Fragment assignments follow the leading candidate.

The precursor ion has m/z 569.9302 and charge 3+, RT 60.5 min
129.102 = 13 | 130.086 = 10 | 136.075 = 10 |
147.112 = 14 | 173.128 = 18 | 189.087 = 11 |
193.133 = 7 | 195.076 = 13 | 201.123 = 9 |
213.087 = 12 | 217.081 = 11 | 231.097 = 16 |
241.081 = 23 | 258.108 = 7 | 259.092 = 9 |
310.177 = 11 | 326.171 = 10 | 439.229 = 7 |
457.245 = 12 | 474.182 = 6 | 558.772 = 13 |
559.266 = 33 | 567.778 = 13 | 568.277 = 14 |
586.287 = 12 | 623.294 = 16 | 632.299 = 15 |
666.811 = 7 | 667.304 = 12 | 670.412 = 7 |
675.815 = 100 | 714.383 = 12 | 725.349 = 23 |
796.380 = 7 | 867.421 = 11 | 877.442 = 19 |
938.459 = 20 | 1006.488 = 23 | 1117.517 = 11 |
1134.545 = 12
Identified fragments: y1 at 147.112, y2 at 310.177, y3 at 457.245, y4 at 586.287, y5 at 714.383, y6 at 877.442, y6^2+ at 439.229, y7 at 1006.488, y8 at 1134.545, y8^2+ at 567.778, y9^2+ at 632.299, y10^2+ at 675.815, y11^2+ at 725.349, b2 at 259.092, y1-H2O at 129.102, y1-NH3 at 130.086, y4-H2O at 568.277, y8-NH3 at 1117.517, y8-H2O^2+ at 558.772, y8-NH3^2+ at 559.266, y9-H2O^2+ at 623.294, y10-H2O^2+ at 666.811, y10-NH3^2+ at 667.304, b2-H2O at 241.081, a2 at 231.097, internal SE-CO at 189.087, internal SE at 217.081, internal EQ at 258.108, internal SEQE at 474.182, immonium Y at 136.075
Suggested sequence: EEVSEQEYKEFYK
Match probability: 0.99
Mods: none; Molecular formula: C77H110N16O28; Theoretical neutral mass: 1706.7675 Da; Cleavages seen: 11 of 12; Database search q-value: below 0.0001; From protein: Chaperone protein HtpG (htpG, P9WMJ7); Observed mass: 1706.769 Da; Stretches of unproven order: none

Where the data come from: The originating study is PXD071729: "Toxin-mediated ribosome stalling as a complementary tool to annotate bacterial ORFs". This sample is of Mycobacterium tuberculosis H37Rv origin. The proteins were cleaved with trypsin. Measured on Orbitrap Eclipse.